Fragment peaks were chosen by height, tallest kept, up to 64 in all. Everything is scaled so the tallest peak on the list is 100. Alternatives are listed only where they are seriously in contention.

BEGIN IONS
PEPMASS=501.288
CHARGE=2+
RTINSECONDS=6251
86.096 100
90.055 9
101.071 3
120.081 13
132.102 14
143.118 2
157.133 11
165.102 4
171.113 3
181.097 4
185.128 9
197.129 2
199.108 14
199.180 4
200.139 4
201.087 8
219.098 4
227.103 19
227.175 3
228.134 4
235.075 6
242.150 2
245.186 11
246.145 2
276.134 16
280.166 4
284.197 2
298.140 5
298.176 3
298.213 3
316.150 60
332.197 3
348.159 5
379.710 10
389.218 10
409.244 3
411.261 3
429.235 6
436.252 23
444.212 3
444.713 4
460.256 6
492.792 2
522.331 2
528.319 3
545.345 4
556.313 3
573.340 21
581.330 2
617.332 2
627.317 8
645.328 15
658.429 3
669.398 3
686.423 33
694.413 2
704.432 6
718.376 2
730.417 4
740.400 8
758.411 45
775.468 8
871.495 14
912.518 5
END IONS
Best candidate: AIFQLIPEA
P(correct): 50%
Alternative assignments: ALFQLIPEA (confidence 50%)
What each peak is for the first candidate:
* 86.096 = imm(L/I)
* 90.055 = y1
* 101.071 = imm(Q)
* 120.081 = imm(F)
* 157.133 = a2
* 185.128 = b2
* 199.108 = internal-PE-CO
* 199.180 = internal-LI-CO
* 201.087 = y2-H2O
* 219.098 = y2
* 227.103 = internal-PE
* 227.175 = internal-LI
* 242.150 = internal-QL
* 276.134 = internal-FQ
* 298.140 = y3-H2O
* 316.150 = y3
* 332.197 = b3
* 389.218 = internal-IFQ
* 429.235 = y4
* 460.256 = b4
* 545.345 = a5
* 556.313 = b5-NH3
* 573.340 = b5
* 658.429 = a6
* 669.398 = b6-NH3
* 686.423 = b6
* 912.518 = b8

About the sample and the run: Species sampled: Homo sapiens. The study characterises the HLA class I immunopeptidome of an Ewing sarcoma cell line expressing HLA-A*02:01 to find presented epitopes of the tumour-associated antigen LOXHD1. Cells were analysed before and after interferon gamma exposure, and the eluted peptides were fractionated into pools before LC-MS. Conditions of this sample: run type: fraction series; strain: SK-N-MC expressing HLA-A*02:01; material: cells; health: Ewing sarcoma; treatment: interferon gamma; dose: 100 IU/mL; time: 24 h; extract: HLA class I peptides (bb7.2 immunoprecipitation); fraction: 5. No protease was used to prepare these peptides. Acquired on Orbitrap Fusion with HCD.